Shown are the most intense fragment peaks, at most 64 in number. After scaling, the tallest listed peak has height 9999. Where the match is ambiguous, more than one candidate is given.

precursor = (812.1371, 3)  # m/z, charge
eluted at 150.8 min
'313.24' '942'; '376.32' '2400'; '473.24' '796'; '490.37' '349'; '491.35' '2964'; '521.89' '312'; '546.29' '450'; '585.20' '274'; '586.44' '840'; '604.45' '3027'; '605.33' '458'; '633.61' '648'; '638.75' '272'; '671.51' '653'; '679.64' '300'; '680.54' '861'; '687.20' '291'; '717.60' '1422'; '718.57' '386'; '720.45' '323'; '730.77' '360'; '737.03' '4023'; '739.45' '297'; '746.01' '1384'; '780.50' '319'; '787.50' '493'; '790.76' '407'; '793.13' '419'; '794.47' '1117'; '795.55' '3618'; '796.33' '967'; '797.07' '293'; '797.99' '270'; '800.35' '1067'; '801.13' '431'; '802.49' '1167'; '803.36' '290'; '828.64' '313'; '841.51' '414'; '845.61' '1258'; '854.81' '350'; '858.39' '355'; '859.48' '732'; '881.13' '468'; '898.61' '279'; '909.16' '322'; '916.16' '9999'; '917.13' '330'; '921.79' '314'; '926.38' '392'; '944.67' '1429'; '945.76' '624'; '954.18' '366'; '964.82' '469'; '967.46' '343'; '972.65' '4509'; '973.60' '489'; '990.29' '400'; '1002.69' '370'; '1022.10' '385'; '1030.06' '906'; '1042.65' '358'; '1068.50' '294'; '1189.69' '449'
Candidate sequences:
- [TMT6plex]-SNVNVDLAFSTLVQLIDK[TMT6plex], 0.99
PTMs: a TMT 6/10/11-plex tag on the N-terminus and a TMT 6/10/11-plex tag on K18
Calculated monoisotopic mass: 2433.3885 Da
Error: +0.4 ppm
Explained intensity: 67%
Bonds covered: 9 of 17
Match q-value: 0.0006
From protein: Rho GTPase-activating protein 35 (ARHGAP35, Q9NRY4)
Precursor neutral mass: 2433.389 Da
Assigned peaks:
'313.24' '942' ?; '376.32' '2400' y1; '473.24' '796' ?; '490.37' '349' ?; '491.35' '2964' y2; '521.89' '312' ?; '546.29' '450' ?; '585.20' '274' ?; '586.44' '840' y3-H2O or b9-H2O++; '604.45' '3027' y3; '605.33' '458' y3 isotope; '633.61' '648' ?; '638.75' '272' ?; '671.51' '653' ?; '679.64' '300' ?; '680.54' '861' b11-H2O++; '687.20' '291' ?; '717.60' '1422' y4; '718.57' '386' y4 isotope; '720.45' '323' ?; '730.77' '360' ?; '737.03' '4023' b12-H2O++; '739.45' '297' ?; '746.01' '1384' b12++; '780.50' '319' ?; '787.50' '493' ?; '790.76' '407' ?; '793.13' '419' ?; '794.47' '1117' ?; '795.55' '3618' b13++; '796.33' '967' ?; '797.07' '293' ?; '797.99' '270' ?; '800.35' '1067' ?; '801.13' '431' ?; '802.49' '1167' ?; '803.36' '290' ?; '828.64' '313' ?; '841.51' '414' b6-NH3; '845.61' '1258' y5; '854.81' '350' ?; '858.39' '355' ?; '859.48' '732' ?; '881.13' '468' ?; '898.61' '279' ?; '909.16' '322' ?; '916.16' '9999' b15++; '917.13' '330' ?; '921.79' '314' ?; '926.38' '392' ?; '944.67' '1429' y6; '945.76' '624' y6 isotope; '954.18' '366' ?; '964.82' '469' ?; '967.46' '343' ?; '972.65' '4509' b16++; '973.60' '489' ?; '990.29' '400' ?; '1002.69' '370' y16++; '1022.10' '385' ?; '1030.06' '906' b17++; '1042.65' '358' b8; '1068.50' '294' ?; '1189.69' '449' b9

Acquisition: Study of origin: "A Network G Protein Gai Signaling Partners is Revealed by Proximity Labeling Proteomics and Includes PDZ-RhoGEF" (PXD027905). Species of origin: Homo sapiens. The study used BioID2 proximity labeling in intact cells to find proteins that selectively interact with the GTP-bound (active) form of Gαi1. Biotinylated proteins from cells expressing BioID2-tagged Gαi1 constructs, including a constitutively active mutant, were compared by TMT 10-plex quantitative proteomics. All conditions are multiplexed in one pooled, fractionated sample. Cleavage enzyme: trypsin. Spectra were recorded on Orbitrap Fusion using CID fragmentation. The fragment scans are low resolution (about ±0.5 m/z).